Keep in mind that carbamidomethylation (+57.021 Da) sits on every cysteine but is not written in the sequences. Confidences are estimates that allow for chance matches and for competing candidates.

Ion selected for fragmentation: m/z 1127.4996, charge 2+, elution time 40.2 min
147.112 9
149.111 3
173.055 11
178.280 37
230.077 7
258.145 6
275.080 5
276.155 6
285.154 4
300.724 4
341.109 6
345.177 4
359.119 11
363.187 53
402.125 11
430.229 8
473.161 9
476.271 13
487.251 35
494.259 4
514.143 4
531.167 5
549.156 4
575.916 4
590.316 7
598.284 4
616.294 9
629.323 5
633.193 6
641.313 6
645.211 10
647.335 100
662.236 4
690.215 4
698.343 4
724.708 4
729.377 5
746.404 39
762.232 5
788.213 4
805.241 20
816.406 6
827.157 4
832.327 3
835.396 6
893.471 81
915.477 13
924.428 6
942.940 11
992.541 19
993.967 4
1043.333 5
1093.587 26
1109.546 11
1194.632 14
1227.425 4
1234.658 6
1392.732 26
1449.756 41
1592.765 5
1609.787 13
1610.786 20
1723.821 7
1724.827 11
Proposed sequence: [+43.0058]-ENDENCGPTTTVFVGNISEK
Estimated confidence: 0.70
Other possibilities: another sequence or form (prob. 0.30)
Precursor neutral mass: 2252.985 Da
Fragment annotation: 647.34 = y6 | 893.47 = y8 | 363.19 = y3 | 1449.76 = y14 | 746.40 = y7 | 1392.73 = y13 | 1093.59 = y10 | 1610.79 = y15 iso1 | 805.24 = b6 | 992.54 = y9 | 1194.63 = y11 | 1609.79 = y15 | 476.27 = y4 | 402.13 = b3 | 1724.83 = y16 iso1 | 359.12 = internal-NDE | 173.06 = b1 | 645.21 = b5 | 147.11 = y1 | 473.16 = internal-NDEN | 590.32 = y5 | 1723.82 = y16 | 230.08 = internal-ND | 341.11 = internal-NDE-H2O | 258.15 = y2-H2O | 276.16 = y2 | 531.17 = b4 | 729.38 = y7-NH3 | 629.32 = y6-H2O | 1592.77 = y15-NH3 | 1043.33 = b9-NH3 | 275.08 = internal-NC | 788.21 = b6-NH3 | 345.18 = y3-H2O | 285.15 = internal-GNI | 514.14 = b4-NH3

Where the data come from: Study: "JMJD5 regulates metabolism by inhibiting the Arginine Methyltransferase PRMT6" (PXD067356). Species in the dataset: Homo sapiens and Mus musculus. The sample: genotype: JMJD5 catalytically dead mutant. Digest: trypsin. Note that the data were acquired on Orbitrap Fusion Lumos with HCD fragmentation.